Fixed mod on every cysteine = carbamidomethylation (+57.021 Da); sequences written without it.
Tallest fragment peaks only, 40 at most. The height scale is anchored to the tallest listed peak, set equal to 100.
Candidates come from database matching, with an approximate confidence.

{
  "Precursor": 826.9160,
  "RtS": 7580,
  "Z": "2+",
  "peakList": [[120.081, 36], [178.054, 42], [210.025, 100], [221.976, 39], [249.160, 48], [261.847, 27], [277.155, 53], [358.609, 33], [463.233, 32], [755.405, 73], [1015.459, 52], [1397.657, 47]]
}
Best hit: YLFTLMEPQHAFR
Estimated probability: 90%
Alternative assignments: none close
Modified residues: none; Monoisotopic mass: 1651.8181 Da; Error: -0.4 ppm; Matched intensity: 45%; Bonds covered: 3 of 12; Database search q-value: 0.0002; Measured neutral mass: 1651.817 Da; Order not fixed by the main ion series: Y1-L2, F3-L5, M6-E7, P8-R13
Peak assignments: 120.081 F immonium; 249.160 a2; 277.155 b2; 755.405 y6; 1015.459 y8

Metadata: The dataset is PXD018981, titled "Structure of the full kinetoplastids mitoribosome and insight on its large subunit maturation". Species in the dataset: Leishmania tarentolae and Trypanosoma cruzi cruzi. Enzyme used for proteolysis: trypsin. Note that the instrument was Q Exactive.